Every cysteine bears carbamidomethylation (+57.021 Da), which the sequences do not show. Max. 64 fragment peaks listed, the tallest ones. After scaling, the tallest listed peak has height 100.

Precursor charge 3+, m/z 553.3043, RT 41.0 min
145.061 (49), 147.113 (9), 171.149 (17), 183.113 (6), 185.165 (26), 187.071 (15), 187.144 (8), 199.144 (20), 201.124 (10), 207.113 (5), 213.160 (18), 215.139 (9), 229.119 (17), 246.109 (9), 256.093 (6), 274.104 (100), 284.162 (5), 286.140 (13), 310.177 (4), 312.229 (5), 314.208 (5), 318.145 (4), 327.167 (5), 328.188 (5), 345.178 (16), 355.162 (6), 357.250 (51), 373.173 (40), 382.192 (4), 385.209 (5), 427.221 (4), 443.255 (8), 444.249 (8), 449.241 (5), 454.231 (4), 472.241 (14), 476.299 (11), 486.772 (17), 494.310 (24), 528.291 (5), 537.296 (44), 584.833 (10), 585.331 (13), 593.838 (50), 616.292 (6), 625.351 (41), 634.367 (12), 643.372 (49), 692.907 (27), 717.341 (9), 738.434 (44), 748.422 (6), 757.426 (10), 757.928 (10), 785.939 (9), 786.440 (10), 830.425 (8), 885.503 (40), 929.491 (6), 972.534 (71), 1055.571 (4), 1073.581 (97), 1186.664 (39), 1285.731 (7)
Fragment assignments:
| m/z | ion |
|---|---|
| 145.061 | b2 |
| 147.113 | y1 |
| 171.149 | int VV-CO |
| 185.165 | int VL-CO |
| 187.071 | int GE |
| 187.144 | int LT-CO |
| 199.144 | int VV |
| 201.124 | int EV-CO |
| 213.160 | int VL |
| 215.139 | int LT |
| 229.119 | int EV |
| 246.109 | a3 |
| 256.093 | b3-H2O |
| 274.104 | b3 |
| 286.140 | int GEV |
| 310.177 | int EVV-H2O |
| 312.229 | int VVL |
| 314.208 | int VLT |
| 328.188 | int EVV |
| 345.178 | a4 |
| 355.162 | b4-H2O |
| 357.250 | y3 |
| 373.173 | b4 |
| 382.192 | int LMH |
| 385.209 | int GEVV |
| 443.255 | y7^2 |
| 444.249 | a5 |
| 449.241 | int LTSF |
| 454.231 | b5-H2O |
| 472.241 | b5 |
| 476.299 | y4-H2O |
| 486.772 | y8^2 |
| 494.310 | y4 |
| 528.291 | y9-H2O^2 |
| 537.296 | y9^2 |
| 584.833 | y10-H2O^2 |
| 585.331 | b6 |
| 593.838 | y10^2 |
| 625.351 | y5 |
| 634.367 | y11-H2O^2 |
| 643.372 | y11^2 |
| 692.907 | y12^2 |
| 738.434 | y6 |
| 748.422 | y13-H2O^2 |
| 757.426 | y13^2 |
| 757.928 | y13^2 13C |
| 785.939 | y14^2 |
| 786.440 | y14^2 13C |
| 885.503 | y7 |
| 972.534 | y8 |
| 1055.571 | y9-H2O |
| 1073.581 | y9 |
| 1186.664 | y10 |
| 1285.731 | y11 |
Plausible peptides:
  SGEVVLTSFLMHPLK, probability 99%
Modifications: none; Monoisotopic mass: 1656.8909 Da; Explained intensity: 95%; Cleavages seen: 13 of 14; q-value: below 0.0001; Source protein: Regulator of SigK (FEAC_06470, A0A0D8FW66); Position in protein: 174-188; Organism: Ferrimicrobium acidiphilum

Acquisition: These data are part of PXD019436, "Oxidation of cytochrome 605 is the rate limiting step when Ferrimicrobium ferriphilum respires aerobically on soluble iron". Species of origin: Ferrimicrobium acidiphilum DSM 19497. Proteins were cut into peptides with trypsin. Mass spectrometer: Orbitrap Fusion. Fragmentation method: HCD.